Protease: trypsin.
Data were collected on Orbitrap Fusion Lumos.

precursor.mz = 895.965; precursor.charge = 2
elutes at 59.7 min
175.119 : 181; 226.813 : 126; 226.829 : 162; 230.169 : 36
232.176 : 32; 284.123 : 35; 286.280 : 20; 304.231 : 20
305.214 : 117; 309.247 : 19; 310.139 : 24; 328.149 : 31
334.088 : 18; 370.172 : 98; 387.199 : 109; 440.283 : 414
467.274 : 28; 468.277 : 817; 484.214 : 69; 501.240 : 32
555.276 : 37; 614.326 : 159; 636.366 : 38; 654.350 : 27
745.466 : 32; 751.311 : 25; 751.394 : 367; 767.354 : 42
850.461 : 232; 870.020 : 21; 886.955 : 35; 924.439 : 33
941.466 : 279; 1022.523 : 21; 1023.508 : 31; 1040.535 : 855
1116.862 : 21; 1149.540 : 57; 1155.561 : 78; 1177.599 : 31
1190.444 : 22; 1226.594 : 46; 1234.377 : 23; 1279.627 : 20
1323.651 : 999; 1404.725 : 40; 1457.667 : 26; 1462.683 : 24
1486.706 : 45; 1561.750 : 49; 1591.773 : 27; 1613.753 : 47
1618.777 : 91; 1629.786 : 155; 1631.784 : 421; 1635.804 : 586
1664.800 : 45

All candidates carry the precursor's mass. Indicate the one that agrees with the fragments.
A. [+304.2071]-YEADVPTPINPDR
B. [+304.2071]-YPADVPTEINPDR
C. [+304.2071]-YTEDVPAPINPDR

[+304.2071]-YPADVPTEINPDR, option B.

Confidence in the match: secure, 99%
Assigned peaks: 175.119 = y1; 387.199 = y3; 501.240 = y4; 614.326 = y5; 941.466 = y8; 1040.535 = y9; 1155.561 = y10; 1226.594 = y11; 1323.651 = y12; 468.277 = b1; 636.366 = b3; 751.394 = b4; 850.461 = b5; 1177.599 = b8; 1404.725 = b10; 370.172 = y3-NH3; 484.214 = y4-NH3; 924.439 = y8-NH3; 1022.523 = y9-H2O; 1023.508 = y9-NH3; 440.283 = a1; 886.955 = precursor-H2O++; 284.123 = int PAD; 310.139 = int PTE-H2O; 328.149 = int PTE; 555.276 = int PTEIN; 305.214 = intact tag